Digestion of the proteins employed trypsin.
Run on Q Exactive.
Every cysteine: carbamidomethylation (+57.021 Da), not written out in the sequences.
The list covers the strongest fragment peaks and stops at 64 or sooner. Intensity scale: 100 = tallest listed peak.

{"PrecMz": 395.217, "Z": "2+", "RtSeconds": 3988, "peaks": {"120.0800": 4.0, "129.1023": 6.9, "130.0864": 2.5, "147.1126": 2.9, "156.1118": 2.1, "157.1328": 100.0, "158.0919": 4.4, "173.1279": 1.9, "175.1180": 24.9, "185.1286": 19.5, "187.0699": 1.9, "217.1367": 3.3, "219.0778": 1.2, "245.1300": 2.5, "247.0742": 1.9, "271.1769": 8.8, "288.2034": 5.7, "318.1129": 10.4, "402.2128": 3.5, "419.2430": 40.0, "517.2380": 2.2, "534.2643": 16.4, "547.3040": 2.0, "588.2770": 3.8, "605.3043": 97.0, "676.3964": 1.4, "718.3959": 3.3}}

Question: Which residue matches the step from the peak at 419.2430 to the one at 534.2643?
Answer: The residue matching the gap of 115.0213 is aspartate (D), residue mass 115.0269.

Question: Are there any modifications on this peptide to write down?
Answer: Modifications to report: none.

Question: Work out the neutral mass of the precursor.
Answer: By the relation M = (m/z − 1.00728) × 2, M is 788.419 Da.

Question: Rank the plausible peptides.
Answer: AIADMLR (confidence 99%)

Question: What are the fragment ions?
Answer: 175.1180 -> y1; 288.2034 -> y2; 419.2430 -> y3; 534.2643 -> y4; 605.3043 -> y5; 718.3959 -> y6; 185.1286 -> b2; 158.0919 -> y1-17; 271.1769 -> y2-17; 402.2128 -> y3-17; 517.2380 -> y4-17; 588.2770 -> y5-17; 157.1328 -> a2; 187.0699 -> internal-AD; 217.1367 -> internal-ML-28; 219.0778 -> internal-DM-28; 245.1300 -> internal-ML; 247.0742 -> internal-DM; 318.1129 -> internal-ADM

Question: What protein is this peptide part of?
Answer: Talin 1 (Tln1, G3V852), residues 2260 to 2266 (other genes whose proteins hold it: 1).

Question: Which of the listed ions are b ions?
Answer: b2.

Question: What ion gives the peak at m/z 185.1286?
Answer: The signal at m/z 185.1286 corresponds to b2, namely the first 2 residues (AI), charge 1+.

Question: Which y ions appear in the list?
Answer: y1, y2, y3, y4, y5 and y6.